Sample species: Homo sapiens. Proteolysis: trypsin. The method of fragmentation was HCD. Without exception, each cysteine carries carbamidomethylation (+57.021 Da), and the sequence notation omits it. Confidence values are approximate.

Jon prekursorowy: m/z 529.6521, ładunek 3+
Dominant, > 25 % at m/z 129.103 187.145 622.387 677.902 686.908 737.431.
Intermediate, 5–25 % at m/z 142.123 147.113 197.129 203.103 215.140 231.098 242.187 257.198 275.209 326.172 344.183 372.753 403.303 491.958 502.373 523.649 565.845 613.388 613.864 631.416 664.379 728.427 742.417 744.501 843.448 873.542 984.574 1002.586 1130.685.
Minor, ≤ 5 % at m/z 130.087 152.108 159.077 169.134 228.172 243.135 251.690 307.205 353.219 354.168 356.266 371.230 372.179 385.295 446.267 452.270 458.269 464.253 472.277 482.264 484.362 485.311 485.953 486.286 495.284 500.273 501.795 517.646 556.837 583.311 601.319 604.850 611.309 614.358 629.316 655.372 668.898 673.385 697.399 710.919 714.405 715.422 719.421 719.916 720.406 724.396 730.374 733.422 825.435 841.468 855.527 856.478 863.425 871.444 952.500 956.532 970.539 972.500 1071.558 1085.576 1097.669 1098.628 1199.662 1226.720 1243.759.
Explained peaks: 147.113 (y1 +K) | 275.209 (y2 +K) | 403.303 (y3 +K) | 502.373 (y4 +V) | 251.690 (y4²⁺) | 631.416 (y5 +E) | 744.501 (y6 +I) | 372.753 (y6²⁺) | 873.542 (y7 +E) | 1002.586 (y8 +E) | 501.795 (y8²⁺) | 1130.685 (y9 +K) | 565.845 (y9²⁺) | 1243.759 (y10 +L) | 622.387 (y10²⁺) | 686.908 (y11²⁺ +E) | 737.431 (y12²⁺ +T) | 491.958 (y12³⁺) | 215.140 (b2 +IT) | 344.183 (b3 +E) | 714.405 (b6 +LKE) | 843.448 (b7 +E) | 956.532 (b8 +I) | 1085.576 (b9 +E) | 129.103 (y1-H2O) | 130.087 (y1-NH3) | 257.198 (y2-H2O) | 385.295 (y3-H2O) | 484.362 (y4-H2O) | 307.205 (y5-H2O²⁺) | 855.527 (y7-H2O) | 984.574 (y8-H2O) | 556.837 (y9-H2O²⁺) | 677.902 (y11-H2O²⁺) | 728.427 (y12-H2O²⁺) | 197.129 (b2-H2O) | 326.172 (b3-H2O) | 825.435 (b7-H2O) | 187.145 (a2) | 523.649 (parent-H2O³⁺) | 203.103 (int(TE-CO)) | 228.172 (int(VK)) | 231.098 (int(TE)) | 242.187 (int(LK)) | 243.135 (int(EL)) | 353.219 (int(ELK-H2O)) | 354.168 (int(EEI-H2O)) | 356.266 (int(VKK)) | 371.230 (int(ELK)) | 372.179 (int(EEI)) | 472.277 (int(TELK)) | 485.311 (int(EVKK)) | 500.273 (int(ELKE))
Sequences that fit:
- ITELKEEIEVKKK, 99%
Modifications: none
Molecular formula: C71H127N17O23
Mass error: +3.4 ppm
Matched intensity: 80%
From protein: Prefoldin subunit 4 (PFDN4, Q9NQP4)
Position in protein: 33-45
Measured neutral mass: 1585.934 Da
Order not shown by the fragments: none